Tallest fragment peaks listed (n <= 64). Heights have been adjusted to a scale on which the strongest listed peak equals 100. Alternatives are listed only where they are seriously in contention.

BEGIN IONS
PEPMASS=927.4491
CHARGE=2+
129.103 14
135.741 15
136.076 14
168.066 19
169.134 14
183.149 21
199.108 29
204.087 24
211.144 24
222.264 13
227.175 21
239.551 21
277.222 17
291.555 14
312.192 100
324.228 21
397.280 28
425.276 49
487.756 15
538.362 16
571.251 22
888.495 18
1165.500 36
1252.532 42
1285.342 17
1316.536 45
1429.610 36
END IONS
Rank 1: TPLIISGPAEDSSEM(ox)YK (fairly confident, 90%)
Calculated mass: 1852.8764 Da | Error: +3.9 ppm | Bonds covered: 4 of 16 | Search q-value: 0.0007 | Measured neutral mass: 1852.884 Da
Marked peaks:
1316.536: y12+
1429.610: y13+
199.108: b2+
312.192: b3+
425.276: b4+
538.362: b5+
129.103: y1-H2O+
1165.500: y11-CH4SO+
1252.532: y12-CH4SO+
397.280: a4+
183.149: internal-PL-CO
211.144: internal-PL
227.175: internal-LI
324.228: internal-PLI
136.076: immonium Y

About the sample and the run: The proteins were cleaved with trypsin. Instrument | Q Exactive. Where isotope peaks gave a fragment's charge, it was converted to its singly charged m/z.